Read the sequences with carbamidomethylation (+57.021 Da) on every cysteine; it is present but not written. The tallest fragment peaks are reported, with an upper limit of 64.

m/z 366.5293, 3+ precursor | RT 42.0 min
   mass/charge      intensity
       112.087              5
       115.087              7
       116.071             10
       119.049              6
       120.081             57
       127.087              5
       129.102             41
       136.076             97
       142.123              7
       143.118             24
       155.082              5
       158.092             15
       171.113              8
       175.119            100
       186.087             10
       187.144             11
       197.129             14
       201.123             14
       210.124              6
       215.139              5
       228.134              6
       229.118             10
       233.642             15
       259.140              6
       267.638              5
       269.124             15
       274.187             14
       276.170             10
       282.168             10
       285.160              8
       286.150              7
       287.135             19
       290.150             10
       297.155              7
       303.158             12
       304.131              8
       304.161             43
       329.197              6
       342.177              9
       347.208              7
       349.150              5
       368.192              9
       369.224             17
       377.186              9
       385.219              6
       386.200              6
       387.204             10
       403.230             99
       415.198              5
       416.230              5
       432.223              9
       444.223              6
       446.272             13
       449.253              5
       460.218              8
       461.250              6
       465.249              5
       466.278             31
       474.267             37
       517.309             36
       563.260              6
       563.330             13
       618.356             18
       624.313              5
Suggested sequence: FKANYAVER (very high)
PTMs: none | Elemental formula: C50H76N14O14 | Calculated monoisotopic mass: 1096.5665 Da | Mass error: -0.4 ppm | Intensity explained: 58% | Backbone bonds with an ion: 7 of 8 | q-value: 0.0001 | From protein: Transducin beta-like protein 3 (Tbl3, Q8C4J7) | Position in protein: 11-19
Peaks accounted for: 112.087 -> R-NH3 immonium, 120.081 -> F immonium, 136.076 -> Y immonium, 143.118 -> internal AV-CO, 158.092 -> y1-NH3, 171.113 -> internal AV, 175.119 -> y1, 186.087 -> internal AN, 201.123 -> internal VE-CO, 229.118 -> internal VE, 276.170 -> b2, 286.150 -> y2-H2O, 287.135 -> y2-NH3, 304.161 -> y2, 329.197 -> b3-H2O, 347.208 -> b3, 349.150 -> internal ANY, 385.219 -> y3-H2O, 386.200 -> y3-NH3, 403.230 -> y3, 444.223 -> b4-NH3, 461.250 -> b4, 474.267 -> y4, 624.313 -> b5

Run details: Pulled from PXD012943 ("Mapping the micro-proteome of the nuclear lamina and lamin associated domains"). The sample material stems from Mus musculus. Digestion enzyme: trypsin. The fragmentation method was HCD, and the measurements were made on LTQ Orbitrap.